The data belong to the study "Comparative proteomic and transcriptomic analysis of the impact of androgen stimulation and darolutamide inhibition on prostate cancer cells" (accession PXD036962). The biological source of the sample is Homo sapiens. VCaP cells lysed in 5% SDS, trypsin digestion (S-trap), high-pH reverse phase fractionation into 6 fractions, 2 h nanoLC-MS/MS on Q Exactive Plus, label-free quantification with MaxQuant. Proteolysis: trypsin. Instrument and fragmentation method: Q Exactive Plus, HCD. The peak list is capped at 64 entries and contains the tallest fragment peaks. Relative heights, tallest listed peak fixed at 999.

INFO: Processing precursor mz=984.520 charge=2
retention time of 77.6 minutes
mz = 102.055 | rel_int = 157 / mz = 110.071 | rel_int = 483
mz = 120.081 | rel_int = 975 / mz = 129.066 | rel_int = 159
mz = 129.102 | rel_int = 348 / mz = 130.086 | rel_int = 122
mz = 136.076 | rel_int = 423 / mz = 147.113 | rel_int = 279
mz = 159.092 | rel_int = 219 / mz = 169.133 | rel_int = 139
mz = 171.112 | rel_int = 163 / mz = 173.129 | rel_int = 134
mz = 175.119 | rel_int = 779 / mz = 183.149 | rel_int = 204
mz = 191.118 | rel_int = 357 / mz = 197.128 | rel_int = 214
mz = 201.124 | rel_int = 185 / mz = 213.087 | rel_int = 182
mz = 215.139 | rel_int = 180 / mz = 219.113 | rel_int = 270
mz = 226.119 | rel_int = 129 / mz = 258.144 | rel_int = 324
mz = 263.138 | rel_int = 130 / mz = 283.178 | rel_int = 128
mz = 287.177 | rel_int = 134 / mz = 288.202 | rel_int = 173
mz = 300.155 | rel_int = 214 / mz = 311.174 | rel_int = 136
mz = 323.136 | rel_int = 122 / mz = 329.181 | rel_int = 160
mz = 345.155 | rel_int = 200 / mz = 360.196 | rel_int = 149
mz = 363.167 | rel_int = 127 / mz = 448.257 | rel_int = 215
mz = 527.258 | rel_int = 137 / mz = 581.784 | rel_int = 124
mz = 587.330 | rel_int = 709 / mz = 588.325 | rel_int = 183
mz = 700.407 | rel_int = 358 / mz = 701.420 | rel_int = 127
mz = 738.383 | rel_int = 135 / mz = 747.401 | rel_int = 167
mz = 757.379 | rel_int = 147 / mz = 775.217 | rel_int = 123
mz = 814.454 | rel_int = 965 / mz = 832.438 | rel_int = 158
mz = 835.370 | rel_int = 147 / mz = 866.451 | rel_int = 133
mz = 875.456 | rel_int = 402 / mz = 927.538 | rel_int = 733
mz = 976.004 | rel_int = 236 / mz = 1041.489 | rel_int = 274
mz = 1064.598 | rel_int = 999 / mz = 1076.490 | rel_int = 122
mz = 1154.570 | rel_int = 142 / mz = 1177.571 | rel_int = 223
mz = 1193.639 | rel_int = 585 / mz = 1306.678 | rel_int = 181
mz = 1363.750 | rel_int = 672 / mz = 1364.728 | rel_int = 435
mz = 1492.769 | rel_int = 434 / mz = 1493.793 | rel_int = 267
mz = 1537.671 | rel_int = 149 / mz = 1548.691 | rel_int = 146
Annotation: 102.055 -> immonium E, 110.071 -> immonium H, 120.081 -> immonium F, 171.112 -> int(GL), 175.119 -> y1, 191.118 -> a2, 219.113 -> b2, 258.144 -> int(SGL), 288.202 -> y2, 300.155 -> int(GLE), 345.155 -> b4-H2O, 363.167 -> b4, 587.330 -> y6, 588.325 -> y11-H2O(2+), 700.407 -> y7, 738.383 -> y14-NH3(2+), 757.379 -> b8-H2O, 814.454 -> y8, 866.451 -> y17-H2O(2+), 875.456 -> y17(2+), 927.538 -> y9, 976.004 -> precursor-NH3(2+), 1041.489 -> b10, 1064.598 -> y10, 1154.570 -> b11, 1193.639 -> y11, 1363.750 -> y13, 1492.769 -> y14
Peptide call: AFSGLEGLEHLNLGGNAIR (prob. 99%)
Intensity explained: 63%
Protein match: Leucine-rich repeats and immunoglobulin-like domains protein 1 (LRIG1, Q96JA1)
Position in protein: 401-419
Taxon: Homo sapiens
Order taken from the database: A1-F2, S3-G4, G7-L8, G14-A17